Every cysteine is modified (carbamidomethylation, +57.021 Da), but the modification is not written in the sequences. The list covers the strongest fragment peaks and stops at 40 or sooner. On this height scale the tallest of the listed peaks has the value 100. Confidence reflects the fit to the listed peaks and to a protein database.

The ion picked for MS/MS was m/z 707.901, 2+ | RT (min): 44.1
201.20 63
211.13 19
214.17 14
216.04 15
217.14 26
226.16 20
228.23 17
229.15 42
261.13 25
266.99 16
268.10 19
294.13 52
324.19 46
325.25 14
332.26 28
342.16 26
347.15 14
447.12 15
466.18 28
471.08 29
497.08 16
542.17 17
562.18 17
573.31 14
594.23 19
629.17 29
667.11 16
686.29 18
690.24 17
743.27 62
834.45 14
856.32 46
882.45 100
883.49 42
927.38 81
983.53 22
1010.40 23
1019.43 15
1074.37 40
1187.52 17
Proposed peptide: TDSQTPVILLTAR (99%)
Modifications: none
Calculated mass: 1413.7827 Da
Matched intensity: 20%
Backbone bonds with an ion: 6 of 12
Protein: Uncharacterized transcriptional regulatory protein YkoG (ykoG, O34903)
Position in protein: 72-84
Species: Bacillus subtilis
Measured neutral mass: 1413.787 Da
Annotation:
mz,ion
347.15,y3
573.31,y5
686.29,y6
882.45,y8
983.53,y9
217.14,b2
883.49,y8 13C

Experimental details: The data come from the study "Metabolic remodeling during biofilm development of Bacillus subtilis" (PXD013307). Source species: Bacillus subtilis subsp. subtilis NCIB 3610 = ATCC 6051 = DSM 10. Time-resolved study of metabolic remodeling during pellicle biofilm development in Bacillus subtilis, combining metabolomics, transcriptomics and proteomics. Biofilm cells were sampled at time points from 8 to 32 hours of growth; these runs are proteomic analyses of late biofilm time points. Sample details: strain: NCIB 3610; material: pellicle biofilm cells; time: 28 h. Proteins were digested with trypsin. Fragmentation: HCD. Low-resolution MS/MS; allow 0.5 m/z on fragment masses.